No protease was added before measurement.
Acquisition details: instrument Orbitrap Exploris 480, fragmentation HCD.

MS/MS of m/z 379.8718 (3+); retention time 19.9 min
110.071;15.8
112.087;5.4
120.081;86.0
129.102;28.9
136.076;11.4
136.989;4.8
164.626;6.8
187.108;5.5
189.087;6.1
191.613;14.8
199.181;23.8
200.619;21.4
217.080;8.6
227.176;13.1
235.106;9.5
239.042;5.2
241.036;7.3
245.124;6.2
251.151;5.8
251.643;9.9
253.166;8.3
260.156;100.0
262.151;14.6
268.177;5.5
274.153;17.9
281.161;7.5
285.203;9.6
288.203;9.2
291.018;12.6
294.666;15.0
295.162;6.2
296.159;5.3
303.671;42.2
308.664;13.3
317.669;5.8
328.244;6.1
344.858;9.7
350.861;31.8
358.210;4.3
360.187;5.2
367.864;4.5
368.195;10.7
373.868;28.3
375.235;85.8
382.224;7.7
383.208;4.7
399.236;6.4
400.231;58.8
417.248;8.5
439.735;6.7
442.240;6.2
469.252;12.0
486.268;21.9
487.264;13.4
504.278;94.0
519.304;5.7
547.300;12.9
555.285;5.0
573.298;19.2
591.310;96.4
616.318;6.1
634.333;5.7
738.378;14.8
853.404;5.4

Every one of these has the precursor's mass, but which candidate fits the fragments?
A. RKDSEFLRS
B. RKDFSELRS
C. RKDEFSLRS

The answer is B.

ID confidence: 99%
Ion assignments:
* 112.087 = imm R-NH3
* 120.081 = imm F
* 189.087 = internal-SE-CO
* 191.613 = b3-H2O^2
* 200.619 = b3^2
* 217.080 = internal-SE
* 235.106 = internal-FS
* 245.124 = y2-NH3
* 262.151 = y2
* 268.177 = b2-NH3
* 274.153 = b4^2
* 285.203 = b2
* 296.159 = y5^2
* 308.664 = b5-H2O^2
* 317.669 = b5^2
* 358.210 = y3-NH3
* 373.868 = prec-H2O^3
* 375.235 = y3
* 382.224 = b3-H2O
* 383.208 = b3-NH3
* 399.236 = internal-ELR
* 400.231 = b3
* 486.268 = y4-H2O
* 504.278 = y4
* 519.304 = a4
* 547.300 = b4
* 573.298 = y5-H2O
* 591.310 = y5
* 616.318 = b5-H2O
* 634.333 = b5
* 738.378 = y6
* 853.404 = y7